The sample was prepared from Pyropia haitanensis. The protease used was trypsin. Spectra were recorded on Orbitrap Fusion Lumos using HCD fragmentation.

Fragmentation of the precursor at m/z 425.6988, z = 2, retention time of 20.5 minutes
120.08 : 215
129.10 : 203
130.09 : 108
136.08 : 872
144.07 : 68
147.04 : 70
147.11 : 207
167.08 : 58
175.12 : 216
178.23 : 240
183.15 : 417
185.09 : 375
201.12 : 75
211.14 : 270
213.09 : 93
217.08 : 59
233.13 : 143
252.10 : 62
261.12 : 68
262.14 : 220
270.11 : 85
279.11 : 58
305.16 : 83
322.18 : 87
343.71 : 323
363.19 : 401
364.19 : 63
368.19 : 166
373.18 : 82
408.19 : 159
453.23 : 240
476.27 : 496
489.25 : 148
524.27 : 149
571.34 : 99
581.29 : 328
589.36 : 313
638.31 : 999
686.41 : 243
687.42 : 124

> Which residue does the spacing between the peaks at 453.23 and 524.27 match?
Observed 71.04, residue mass 71.04, matched to alanine (A).

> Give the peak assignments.
immonium F 120.08, y1+ 175.12, a2+ 185.09, b2+ 213.09, b3-H2O+ 252.10, b3+ 270.11, y2-NH3+ 305.16, y2+ 322.18, y7++ 368.19, y3+ 453.23, y4+ 524.27, y5+ 581.29, y6+ 638.31

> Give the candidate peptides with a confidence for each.
DPGGAMFR, 99%